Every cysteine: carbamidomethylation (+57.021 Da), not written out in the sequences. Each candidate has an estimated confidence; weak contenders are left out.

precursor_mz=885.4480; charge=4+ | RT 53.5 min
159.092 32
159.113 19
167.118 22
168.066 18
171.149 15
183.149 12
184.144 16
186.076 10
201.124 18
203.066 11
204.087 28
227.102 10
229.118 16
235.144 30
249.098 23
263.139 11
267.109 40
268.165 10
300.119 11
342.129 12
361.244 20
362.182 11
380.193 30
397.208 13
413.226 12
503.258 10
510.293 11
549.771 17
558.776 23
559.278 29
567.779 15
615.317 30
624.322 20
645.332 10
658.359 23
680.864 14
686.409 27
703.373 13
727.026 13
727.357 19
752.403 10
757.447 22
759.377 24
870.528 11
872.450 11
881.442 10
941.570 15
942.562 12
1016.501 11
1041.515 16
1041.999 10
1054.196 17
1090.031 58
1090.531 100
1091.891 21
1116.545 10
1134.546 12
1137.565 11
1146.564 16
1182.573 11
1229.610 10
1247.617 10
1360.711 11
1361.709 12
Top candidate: EHLISQTHSTIIPSYSSWFDMHAIAPVEK[+86.0368]K
Estimated confidence: 35%
Neutral mass: 3537.763 Da
Fragment matches:
159.092	immonium W
201.124	IS internal
229.118	VE internal
249.098	b2-18
267.109	b2
268.165	APV internal
361.244	y2
362.182	b3-18
380.193	b3
397.208	APVE internal
558.776	b10-18^2+
559.278	b10-18^2+ isotope
567.779	b10^2+
615.317	b11-18^2+
624.322	b11^2+
680.864	b12^2+
686.409	y5
727.026	y18^3+
727.357	y18^3+ isotope
757.447	y6
870.528	y7
941.570	y8
1041.515	y17^2+
1090.031	y18^2+
1090.531	y18^2+ isotope
1116.545	b10-18
1134.546	b10
1137.565	y19-18^2+
1146.564	y19^2+
1229.610	b11-18
1247.617	b11
1360.711	b12
1361.709	b12 isotope

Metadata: The sample: organism: Botrytis cinerea; strain: B05.10; material: mycelium; genotype: wild type; medium: YEPD; extract: anti-lactyllysine enriched tryptic peptides. Protein cleavage by trypsin. Mass spectrometer: Q Exactive HF. Fragmentation method: HCD.